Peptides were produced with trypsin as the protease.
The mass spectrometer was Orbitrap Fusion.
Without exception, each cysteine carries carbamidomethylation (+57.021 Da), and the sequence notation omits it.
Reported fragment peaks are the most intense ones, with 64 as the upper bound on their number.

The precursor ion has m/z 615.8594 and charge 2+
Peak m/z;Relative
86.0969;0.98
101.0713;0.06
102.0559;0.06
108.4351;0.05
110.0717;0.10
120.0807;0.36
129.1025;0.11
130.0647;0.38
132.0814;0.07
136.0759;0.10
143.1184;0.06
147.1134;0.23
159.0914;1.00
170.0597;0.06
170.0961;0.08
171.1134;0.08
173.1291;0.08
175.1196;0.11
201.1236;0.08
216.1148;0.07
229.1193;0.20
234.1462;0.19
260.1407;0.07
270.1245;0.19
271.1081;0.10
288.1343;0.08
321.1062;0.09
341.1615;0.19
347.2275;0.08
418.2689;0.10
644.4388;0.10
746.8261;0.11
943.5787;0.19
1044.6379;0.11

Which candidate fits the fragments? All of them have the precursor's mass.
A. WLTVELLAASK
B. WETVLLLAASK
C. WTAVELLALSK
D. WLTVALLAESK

Pick C, WTAVELLALSK.

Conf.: 99%
What each peak is:
- immonium L/I, 86.10
- immonium E, 102.06
- y1-H2O, 129.10
- int. AV-CO, 143.12
- y1, 147.11
- immonium W, 159.09
- int. AV, 171.11
- int. LS-CO, 173.13
- int. LS, 201.12
- int. VE, 229.12
- y2, 234.15
- a2, 260.14
- b2-H2O, 270.12
- b2, 288.13
- b3-H2O, 341.16
- y3, 347.23
- y4, 418.27
- y6, 644.44
- y9, 943.58
- y10, 1044.64